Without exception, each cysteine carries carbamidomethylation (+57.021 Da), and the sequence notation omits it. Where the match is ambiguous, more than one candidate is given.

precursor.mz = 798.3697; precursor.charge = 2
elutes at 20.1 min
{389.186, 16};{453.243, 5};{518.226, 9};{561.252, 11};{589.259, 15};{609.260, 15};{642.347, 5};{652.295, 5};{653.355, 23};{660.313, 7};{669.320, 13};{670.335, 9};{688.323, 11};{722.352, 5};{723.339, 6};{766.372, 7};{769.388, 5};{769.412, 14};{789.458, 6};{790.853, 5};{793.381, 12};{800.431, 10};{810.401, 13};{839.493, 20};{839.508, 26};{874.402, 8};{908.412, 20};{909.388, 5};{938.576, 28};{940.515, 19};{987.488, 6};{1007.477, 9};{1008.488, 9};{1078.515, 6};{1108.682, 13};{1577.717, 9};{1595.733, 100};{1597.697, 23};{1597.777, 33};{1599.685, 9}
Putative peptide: M(+15.99)LQEAVDALFDN(+0.98)GR [90%]
Modifications: oxidation on M1 and deamidation on N12
Calculated mass: 1594.7297 Da
Error: -3.1 ppm
Intensity explained: 47%
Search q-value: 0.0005
Organism: Akkermansia muciniphila
Order not fixed by the main ion series: M1-Q3, F10-R14
Identified fragments: y5 = 609.26; y6 = 722.35; y7 = 793.38; y8 = 908.41; y9 = 1007.48; y10 = 1078.52; b3 = 389.19; b4 = 518.23; b5 = 589.26; b6 = 688.32; b8 = 874.40; b9 = 987.49; b6-H2O = 670.34; b8-CH4SO = 810.40; p-CH4SO^2 = 766.37; p = 1595.73; y9 M+1 = 1008.49

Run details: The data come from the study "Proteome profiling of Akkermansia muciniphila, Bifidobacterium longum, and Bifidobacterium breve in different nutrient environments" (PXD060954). The analysed material came from Akkermansia muciniphila ATCC BAA-835. The digesting enzyme was trypsin. Spectrometer: timsTOF Pro.